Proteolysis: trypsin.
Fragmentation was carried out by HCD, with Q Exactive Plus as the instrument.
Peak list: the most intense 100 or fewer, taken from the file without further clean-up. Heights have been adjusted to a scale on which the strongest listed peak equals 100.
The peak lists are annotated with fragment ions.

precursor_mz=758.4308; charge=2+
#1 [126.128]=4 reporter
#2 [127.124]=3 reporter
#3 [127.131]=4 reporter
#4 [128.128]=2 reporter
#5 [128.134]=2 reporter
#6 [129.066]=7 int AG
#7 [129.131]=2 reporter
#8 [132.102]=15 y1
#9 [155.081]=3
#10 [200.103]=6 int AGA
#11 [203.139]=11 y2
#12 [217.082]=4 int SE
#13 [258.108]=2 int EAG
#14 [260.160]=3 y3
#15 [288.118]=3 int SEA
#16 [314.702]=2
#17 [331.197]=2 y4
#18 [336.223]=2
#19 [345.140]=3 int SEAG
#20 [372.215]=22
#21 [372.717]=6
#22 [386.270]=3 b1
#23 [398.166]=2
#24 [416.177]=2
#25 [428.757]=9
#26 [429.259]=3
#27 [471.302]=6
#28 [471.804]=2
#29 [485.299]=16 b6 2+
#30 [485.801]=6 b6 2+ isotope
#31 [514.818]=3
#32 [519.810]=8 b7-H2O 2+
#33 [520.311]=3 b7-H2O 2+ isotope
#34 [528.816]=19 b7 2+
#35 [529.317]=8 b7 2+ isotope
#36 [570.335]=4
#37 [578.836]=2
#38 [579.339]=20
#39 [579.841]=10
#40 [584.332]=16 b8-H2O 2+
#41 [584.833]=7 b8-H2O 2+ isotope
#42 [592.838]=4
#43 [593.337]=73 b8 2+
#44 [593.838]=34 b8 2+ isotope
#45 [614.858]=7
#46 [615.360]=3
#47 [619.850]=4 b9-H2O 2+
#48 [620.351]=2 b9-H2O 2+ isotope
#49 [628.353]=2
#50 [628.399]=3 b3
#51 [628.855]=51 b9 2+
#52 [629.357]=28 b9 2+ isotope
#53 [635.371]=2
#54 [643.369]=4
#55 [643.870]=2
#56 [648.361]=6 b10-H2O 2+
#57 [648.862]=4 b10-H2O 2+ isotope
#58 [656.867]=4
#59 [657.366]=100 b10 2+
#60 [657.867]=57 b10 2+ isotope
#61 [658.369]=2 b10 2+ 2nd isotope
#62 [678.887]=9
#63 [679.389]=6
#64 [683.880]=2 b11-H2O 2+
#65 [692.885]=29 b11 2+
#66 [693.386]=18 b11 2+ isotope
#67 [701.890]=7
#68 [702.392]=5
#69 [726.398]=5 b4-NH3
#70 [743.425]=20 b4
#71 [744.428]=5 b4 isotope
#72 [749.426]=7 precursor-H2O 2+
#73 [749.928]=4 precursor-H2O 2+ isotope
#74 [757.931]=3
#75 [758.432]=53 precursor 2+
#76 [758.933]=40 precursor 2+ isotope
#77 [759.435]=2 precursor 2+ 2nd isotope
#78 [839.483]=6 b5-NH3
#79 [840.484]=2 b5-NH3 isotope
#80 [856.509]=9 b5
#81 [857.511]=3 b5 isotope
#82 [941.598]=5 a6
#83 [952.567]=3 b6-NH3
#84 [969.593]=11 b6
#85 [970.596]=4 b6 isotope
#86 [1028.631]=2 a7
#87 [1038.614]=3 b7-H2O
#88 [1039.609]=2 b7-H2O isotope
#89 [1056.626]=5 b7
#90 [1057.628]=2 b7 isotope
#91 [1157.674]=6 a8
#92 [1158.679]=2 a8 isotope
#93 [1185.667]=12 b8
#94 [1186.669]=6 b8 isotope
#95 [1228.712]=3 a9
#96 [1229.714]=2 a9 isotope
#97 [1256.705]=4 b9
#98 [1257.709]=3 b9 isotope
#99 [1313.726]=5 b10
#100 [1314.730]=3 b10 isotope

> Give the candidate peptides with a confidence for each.
1. (tmt)-RIEDLLSEAGAL [very high]

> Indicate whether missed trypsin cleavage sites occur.
1; cleavage was missed after R1.

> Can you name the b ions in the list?
b1, b3, b4, b5, b6, b7, b8, b9, b10 and b11.